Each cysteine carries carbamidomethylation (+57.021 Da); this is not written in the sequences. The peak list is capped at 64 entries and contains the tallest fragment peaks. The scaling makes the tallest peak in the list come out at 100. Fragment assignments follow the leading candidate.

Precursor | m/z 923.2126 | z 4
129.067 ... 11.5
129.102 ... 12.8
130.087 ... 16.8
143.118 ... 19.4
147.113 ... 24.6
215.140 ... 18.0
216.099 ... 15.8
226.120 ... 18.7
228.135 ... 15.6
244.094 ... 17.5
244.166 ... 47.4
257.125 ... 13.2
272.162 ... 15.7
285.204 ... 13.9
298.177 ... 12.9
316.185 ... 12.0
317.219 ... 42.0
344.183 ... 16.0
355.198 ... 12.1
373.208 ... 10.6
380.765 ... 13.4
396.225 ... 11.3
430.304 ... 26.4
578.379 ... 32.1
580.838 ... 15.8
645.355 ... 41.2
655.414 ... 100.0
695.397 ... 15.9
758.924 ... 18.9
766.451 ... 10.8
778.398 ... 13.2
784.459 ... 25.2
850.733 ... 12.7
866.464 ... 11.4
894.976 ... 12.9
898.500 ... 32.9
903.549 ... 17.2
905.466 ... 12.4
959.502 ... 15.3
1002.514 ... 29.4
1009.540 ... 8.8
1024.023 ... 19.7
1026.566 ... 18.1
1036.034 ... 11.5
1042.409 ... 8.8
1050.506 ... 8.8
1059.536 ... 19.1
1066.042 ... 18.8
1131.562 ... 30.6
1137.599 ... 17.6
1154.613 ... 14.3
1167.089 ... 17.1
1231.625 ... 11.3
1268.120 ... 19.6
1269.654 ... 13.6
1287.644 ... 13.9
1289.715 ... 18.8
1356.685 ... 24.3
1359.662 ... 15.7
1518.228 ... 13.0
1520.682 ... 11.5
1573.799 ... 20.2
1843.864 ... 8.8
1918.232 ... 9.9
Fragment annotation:
147.11 y1 +K
317.22 y3 +GL
430.30 y4 +L
655.41 y6 +PQ
784.46 y7 +E
898.50 y8 +N
1026.57 y9 +Q
1154.61 y10 +Q
1269.65 y11 +D
1356.69 y12 +S
285.20 b2 +RK
578.38 b5 +PPV
903.55 b8 +PLD
580.84 b10++ +WA
1289.72 b11 +E
645.36 b11++
758.92 b13++ +VQ
866.46 b15++ +SQ
894.98 b16++ +G
959.50 b17++ +E
1024.02 b18++ +E
1131.56 b20++ +TN
1167.09 b21++ +A
778.40 b21+++
1268.12 b23++ +SD
129.10 y1-H2O
130.09 y1-NH3
766.45 y7-H2O
1009.54 y9-NH3
1137.60 y10-NH3
1066.04 b19-NH3++
216.10 QS internal
226.12 PQ internal
228.14 VQ internal
244.09 DQ internal
257.13 QQ internal
396.23 PQLG internal
Best candidate: RKPPVPLDWAEVQSQGEETNASDQQNEPQLGLK selected as M+1
Confidence: 90%
Next best: none
Elemental formula: C158H250N46O56
Share of listed intensity explained: 66%
Backbone bonds with an ion: 21 of 32

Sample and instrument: The analysed material came from Homo sapiens. The sample: clinical group: histologically normal; time: adult; material: natural killer cells; extract: SDS-PAGE gel protein fractionation; method: gel fractionation, LTQ Orbitrap Elite; fraction: 10. For digestion, trypsin was used. Precursors were fragmented using HCD.